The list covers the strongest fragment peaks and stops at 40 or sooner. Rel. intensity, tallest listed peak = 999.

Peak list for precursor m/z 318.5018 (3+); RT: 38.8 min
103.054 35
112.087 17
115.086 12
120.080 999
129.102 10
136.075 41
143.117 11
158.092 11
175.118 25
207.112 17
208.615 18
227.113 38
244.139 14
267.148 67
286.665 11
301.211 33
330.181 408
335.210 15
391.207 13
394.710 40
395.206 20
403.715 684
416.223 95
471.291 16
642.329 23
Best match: FFSRPSGR
Confidence in the match: 99%
PTMs: none; Calculated mass: 952.4879 Da; Mass error: -4.5 ppm; Bonds covered: 5 of 7; Protein: RRP12-like protein (RRP12, Q5JTH9); Species: Homo sapiens
Assignments:
mz,ion
112.087,immonium R-NH3
120.080,immonium F
158.092,y1-NH3
175.118,y1
208.615,y4++
244.139,SR internal
267.148,a2
286.665,y5++
330.181,y6++
391.207,FSR internal
394.710,y7-H2O++
395.206,y7-NH3++
403.715,y7++
416.223,y4
642.329,y6-NH3

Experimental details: Species of origin: Homo sapiens. K562 nuclei, UV-crosslinked (0.4 J/cm2) or not; serial poly(A) capture, RNase digestion; trypsin; direct injection or SAX pH fractions (or SCX for nuclear/cytoplasmic proteomes); nanoLC C18 180 min, Q Exactive Plus, DDA top12. Sample conditions: strain: K562; material: nuclei; treatment: UV crosslinking; dose: 0.4 J/cm2 UVC; extract: serial poly(A) RNA interactome capture; method: nanoLC-MS/MS Q Exactive Plus, data-dependent; fraction: strong anion exchange pH 11. Proteolysis: trypsin. Fragmented using HCD.